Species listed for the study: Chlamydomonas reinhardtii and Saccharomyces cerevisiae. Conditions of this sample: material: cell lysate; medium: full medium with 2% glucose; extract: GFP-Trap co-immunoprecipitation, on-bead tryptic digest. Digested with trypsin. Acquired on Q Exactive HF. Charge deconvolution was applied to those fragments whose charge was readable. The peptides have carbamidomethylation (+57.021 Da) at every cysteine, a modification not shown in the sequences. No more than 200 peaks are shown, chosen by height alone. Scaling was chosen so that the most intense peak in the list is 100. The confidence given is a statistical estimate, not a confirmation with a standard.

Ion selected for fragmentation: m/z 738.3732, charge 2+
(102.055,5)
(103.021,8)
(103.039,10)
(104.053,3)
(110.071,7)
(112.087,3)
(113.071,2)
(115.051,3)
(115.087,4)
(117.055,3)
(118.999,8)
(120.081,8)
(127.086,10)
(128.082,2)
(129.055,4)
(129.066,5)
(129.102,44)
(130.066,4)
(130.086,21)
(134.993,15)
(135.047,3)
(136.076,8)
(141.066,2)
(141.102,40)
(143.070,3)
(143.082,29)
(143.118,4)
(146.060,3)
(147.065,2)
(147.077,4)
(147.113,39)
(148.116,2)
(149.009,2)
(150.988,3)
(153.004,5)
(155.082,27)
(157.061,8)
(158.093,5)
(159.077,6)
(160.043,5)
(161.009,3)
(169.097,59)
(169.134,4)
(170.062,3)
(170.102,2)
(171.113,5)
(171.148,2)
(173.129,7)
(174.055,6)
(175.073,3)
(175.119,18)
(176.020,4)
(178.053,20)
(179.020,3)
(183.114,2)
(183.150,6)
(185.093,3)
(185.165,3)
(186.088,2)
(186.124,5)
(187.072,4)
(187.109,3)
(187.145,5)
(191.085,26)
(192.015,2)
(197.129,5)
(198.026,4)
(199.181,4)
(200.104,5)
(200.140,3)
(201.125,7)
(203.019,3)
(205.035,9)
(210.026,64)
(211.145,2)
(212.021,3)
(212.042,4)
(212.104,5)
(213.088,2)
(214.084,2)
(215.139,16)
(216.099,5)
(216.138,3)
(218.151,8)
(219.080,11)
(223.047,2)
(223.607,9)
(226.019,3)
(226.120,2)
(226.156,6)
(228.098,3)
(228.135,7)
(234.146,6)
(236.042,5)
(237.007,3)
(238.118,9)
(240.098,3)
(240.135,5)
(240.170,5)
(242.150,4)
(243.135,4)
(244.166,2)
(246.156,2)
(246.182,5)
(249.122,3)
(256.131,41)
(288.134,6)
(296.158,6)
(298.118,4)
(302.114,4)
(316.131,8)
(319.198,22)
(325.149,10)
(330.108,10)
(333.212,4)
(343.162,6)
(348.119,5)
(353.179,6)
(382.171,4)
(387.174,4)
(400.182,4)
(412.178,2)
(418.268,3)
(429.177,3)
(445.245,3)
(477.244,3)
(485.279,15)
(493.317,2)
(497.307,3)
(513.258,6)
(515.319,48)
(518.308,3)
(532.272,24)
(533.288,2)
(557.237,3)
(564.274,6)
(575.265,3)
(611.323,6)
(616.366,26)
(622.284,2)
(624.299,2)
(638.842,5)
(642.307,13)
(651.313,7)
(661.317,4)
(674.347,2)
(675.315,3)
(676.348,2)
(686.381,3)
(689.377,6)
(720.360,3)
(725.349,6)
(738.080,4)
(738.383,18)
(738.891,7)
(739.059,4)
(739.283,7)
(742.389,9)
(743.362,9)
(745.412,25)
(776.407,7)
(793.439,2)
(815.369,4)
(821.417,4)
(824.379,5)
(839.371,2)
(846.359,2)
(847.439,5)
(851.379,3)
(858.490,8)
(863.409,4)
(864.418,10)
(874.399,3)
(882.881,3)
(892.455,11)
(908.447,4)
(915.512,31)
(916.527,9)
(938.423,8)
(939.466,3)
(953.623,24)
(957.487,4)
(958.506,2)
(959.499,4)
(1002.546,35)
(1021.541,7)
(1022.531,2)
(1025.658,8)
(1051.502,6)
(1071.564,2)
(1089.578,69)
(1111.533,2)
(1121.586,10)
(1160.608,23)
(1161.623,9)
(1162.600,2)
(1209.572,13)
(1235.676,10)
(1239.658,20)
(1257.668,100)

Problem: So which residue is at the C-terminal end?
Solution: K, that is, lysine.

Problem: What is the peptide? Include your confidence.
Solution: SMPASSGLETPVTAK (very high, 99%)

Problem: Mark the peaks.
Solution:
147.113 y1
218.151 y2
319.198 y3
418.268 y4
515.319 y5
616.366 y6
745.412 y7
858.490 y8
915.512 y9
1002.546 y10
1089.578 y11
1160.608 y12
1257.668 y13
219.080 b2
316.131 b3
387.174 b4
129.102 y1-18
130.086 y1-17
200.140 y2-18
201.125 y2-17
497.307 y5-18
1071.564 y11-18
1239.658 y13-18
298.118 b3-18
191.085 a2
288.134 a3
238.118 int(PAS-18)
256.131 int(PAS)
343.162 int(PASS)
400.182 int(PASSG)
102.055 immonium E
104.053 immonium M
148.116 y1 M+1

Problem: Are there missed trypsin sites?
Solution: The peptide contains none.

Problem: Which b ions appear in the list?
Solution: b2, b3 and b4.

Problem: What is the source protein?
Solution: 3-hydroxy-3-methylglutaryl-coenzyme A reductase 2 (HMG2, P12684, Saccharomyces cerevisiae), residues 556 to 570.